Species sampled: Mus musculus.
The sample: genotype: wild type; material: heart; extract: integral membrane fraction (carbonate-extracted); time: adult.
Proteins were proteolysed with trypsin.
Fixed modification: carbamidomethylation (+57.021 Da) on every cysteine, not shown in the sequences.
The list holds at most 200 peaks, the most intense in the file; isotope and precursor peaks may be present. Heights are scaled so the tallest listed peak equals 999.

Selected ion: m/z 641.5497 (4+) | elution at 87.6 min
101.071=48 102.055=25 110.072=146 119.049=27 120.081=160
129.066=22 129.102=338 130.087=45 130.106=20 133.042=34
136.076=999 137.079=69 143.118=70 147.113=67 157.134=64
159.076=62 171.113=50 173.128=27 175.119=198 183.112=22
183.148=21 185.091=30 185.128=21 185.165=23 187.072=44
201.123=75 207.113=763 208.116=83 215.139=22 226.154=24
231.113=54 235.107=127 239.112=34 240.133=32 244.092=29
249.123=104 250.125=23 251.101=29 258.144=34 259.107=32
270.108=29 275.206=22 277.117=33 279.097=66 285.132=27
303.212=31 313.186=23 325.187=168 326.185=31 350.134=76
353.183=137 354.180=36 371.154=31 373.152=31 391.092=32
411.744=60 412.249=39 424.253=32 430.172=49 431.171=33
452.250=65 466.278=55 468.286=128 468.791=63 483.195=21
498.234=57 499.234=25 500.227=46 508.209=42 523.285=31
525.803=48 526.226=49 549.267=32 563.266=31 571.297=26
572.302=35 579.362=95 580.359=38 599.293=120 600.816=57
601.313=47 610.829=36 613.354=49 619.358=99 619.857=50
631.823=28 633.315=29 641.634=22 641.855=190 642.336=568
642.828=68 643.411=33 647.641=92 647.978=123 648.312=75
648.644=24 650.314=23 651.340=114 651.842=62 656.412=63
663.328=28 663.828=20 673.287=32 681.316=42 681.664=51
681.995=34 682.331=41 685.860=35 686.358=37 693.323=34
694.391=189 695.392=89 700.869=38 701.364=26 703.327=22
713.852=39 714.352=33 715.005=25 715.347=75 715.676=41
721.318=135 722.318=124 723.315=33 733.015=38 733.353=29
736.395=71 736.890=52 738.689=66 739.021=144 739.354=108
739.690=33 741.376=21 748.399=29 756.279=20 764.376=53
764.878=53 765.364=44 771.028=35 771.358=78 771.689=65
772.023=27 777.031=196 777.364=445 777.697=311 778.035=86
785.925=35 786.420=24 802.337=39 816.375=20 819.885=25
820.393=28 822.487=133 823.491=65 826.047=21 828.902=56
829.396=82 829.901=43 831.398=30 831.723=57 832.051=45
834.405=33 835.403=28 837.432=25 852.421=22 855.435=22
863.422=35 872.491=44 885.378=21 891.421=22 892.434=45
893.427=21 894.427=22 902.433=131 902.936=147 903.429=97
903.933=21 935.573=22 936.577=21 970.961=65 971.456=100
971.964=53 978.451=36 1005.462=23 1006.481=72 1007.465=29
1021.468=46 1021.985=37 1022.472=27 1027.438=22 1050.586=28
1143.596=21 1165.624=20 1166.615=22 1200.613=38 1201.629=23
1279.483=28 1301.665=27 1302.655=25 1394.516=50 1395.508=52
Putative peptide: AYDATTHFETTCDDIKDIYKR (prob. 99%)
Calculated mass: 2562.1697 Da
Bond coverage: 18 of 20
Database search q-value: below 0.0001
Source protein: Rab GDP dissociation inhibitor beta (Gdi2, Q61598)
Precursor neutral mass: 2562.170 Da
Stretches of unproven order: A1-Y2
Identified fragments: 102.055 [imm(E)], 110.072 [imm(H)], 120.081 [imm(F)], 133.042 [imm(C(cam))], 136.076 [imm(Y)], 137.079 [imm(Y) M+1], 159.076 [int DA-CO], 175.119 [y1], 187.072 [int DA], 207.113 [a2], 208.116 [a2 M+1], 235.107 [b2], 239.112 [int TH], 249.123 [int FE-CO], 250.125 [int FE-CO M+1], 251.101 [int YD-CO], 259.107 [int FE-H2O], 277.117 [int FE], 279.097 [int YD], 285.132 [int HF], 303.212 [y2], 350.134 [b3], 391.092 [int CDD], 411.744 [y6 2+], 412.249 [y6 2+ M+1], 466.278 [y3], 468.286 [y7 2+], 468.791 [y7 2+ M+1], 525.803 [y8 2+], 579.362 [y4], 647.641 [y15 3+], 647.978 [y15 3+ M+1], 648.312 [y15 3+ M+2], 648.644 [y15 3+ M+3], 663.328 [y10 2+], 663.828 [y10 2+ M+1], 694.391 [y5], 695.392 [y5 M+1], 713.852 [y11 2+], 714.352 [y11 2+ M+1], 715.005 [y17 3+], 738.689 [y18 3+], 739.021 [y18 3+ M+1], 739.354 [y18 3+ M+2], 739.690 [y18 3+ M+3], 764.376 [y12 2+], 764.878 [y12 2+ M+1], 777.031 [y19 3+], 777.364 [y19 3+ M+1], 777.697 [y19 3+ M+2], 778.035 [y19 3+ M+3], 819.885 [y13-H2O 2+], 820.393 [y13-NH3 2+], 822.487 [y6], 823.491 [y6 M+1], 828.902 [y13 2+], 829.396 [y13 2+ M+1], 829.901 [y13 2+ M+2], 902.433 [y14 2+], 902.936 [y14 2+ M+1], 935.573 [y7], 936.577 [y7 M+1], 970.961 [y15 2+], 971.456 [y15 2+ M+1], 971.964 [y15 2+ M+2], 1050.586 [y8], 1165.624 [y9]